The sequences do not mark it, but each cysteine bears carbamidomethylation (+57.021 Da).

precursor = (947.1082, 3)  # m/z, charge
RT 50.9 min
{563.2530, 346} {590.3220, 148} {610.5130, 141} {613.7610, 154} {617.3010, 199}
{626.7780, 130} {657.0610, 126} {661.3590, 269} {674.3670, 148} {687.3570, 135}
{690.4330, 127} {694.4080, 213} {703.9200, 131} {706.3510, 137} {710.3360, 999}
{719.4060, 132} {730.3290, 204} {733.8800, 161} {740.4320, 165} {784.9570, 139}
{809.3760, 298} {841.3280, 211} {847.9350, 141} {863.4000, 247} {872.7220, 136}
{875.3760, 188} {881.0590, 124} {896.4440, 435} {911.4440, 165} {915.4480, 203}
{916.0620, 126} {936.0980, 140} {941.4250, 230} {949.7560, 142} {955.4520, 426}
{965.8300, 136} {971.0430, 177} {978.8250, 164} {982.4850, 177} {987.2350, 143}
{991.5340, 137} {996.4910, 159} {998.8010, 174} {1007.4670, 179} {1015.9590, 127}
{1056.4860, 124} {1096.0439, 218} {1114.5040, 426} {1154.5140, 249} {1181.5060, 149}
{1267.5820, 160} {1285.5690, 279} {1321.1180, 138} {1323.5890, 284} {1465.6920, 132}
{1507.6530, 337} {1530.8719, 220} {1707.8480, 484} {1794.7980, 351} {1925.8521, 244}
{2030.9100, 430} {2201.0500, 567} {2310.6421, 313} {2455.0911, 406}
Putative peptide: TVPSYSQYDILNSQESMSVFQEMR
Assignment confidence: 90%
PTMs: none | Formula: C122H187N31O43S2 | Calculated mass: 2838.2840 Da | Error: +6.6 ppm | Backbone bonds with an ion: 7 of 23 | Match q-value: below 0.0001 | Taxon: Flavobacterium johnsoniae | Observed mass: 2838.303 Da
Peak identities: 563.2530 y4, 613.7610 y10-17^2+, 617.3010 b6-18, 710.3360 y5, 896.4440 y7, 941.4250 precursor-17^3+, 1114.5040 y9, 1154.5140 b10, 1794.7980 b16-18, 1925.8521 b17-18, 2030.9100 b18, 2455.0911 y20

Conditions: Taxonomy: Flavobacterium johnsoniae. Membranes pelleted by ultracentrifugation, inner membrane solubilized with N-lauroylsarcosine; FASP trypsin digestion; nanoElute2 60 min gradient, C18 25 cm column; timsTOF Pro PASEF; PEAKS label-free quantification. The peptides result from digestion with trypsin. Data were collected on timsTOF Pro.